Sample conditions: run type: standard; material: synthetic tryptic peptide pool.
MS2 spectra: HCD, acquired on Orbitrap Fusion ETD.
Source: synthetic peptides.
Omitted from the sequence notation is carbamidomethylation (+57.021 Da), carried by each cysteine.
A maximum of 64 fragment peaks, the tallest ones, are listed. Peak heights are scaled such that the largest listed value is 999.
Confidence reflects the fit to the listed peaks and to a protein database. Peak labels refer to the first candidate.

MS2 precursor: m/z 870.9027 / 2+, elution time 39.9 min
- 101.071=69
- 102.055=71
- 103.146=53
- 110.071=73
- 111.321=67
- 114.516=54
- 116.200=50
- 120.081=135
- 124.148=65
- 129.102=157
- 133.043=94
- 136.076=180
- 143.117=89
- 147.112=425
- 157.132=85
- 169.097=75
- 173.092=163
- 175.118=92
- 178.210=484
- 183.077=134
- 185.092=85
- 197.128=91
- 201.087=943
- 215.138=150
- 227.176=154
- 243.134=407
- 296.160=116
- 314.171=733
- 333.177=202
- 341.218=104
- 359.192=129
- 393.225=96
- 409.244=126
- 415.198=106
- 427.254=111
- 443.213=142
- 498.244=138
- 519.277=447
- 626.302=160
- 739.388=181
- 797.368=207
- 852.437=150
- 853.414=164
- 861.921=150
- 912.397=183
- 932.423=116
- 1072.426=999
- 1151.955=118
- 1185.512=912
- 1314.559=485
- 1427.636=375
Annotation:
y1 +K 147.112
y3 +AD 333.177
y5 +SV 519.277
y7 +DY 797.368
y8 +D 912.397
y9 +C 1072.426
y10 +L 1185.512
y11 +E 1314.559
y12 +L 1427.636
b2 +EA 201.087
b3 +I 314.171
b4 +L 427.254
y1-H2O 129.102
b2-H2O 183.077
b3-H2O 296.160
b4-H2O 409.244
a1 102.055
a2 173.092
internal LE-CO 215.138
internal IL 227.176
internal LE 243.134
imm C(cam) 133.043
imm Y 136.076
Best candidate: EAILELCDDYSVADK 0.99
Modifications: only the fixed ones | Elemental formula: C74H117N17O29S | Calculated mass: 1739.7924 Da | Matched intensity: 70% | Backbone bonds with an ion: 10 of 14 | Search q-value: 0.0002 | Residues whose order the peaks leave open: E1-A2, D9-Y10, S11-V12, A13-D14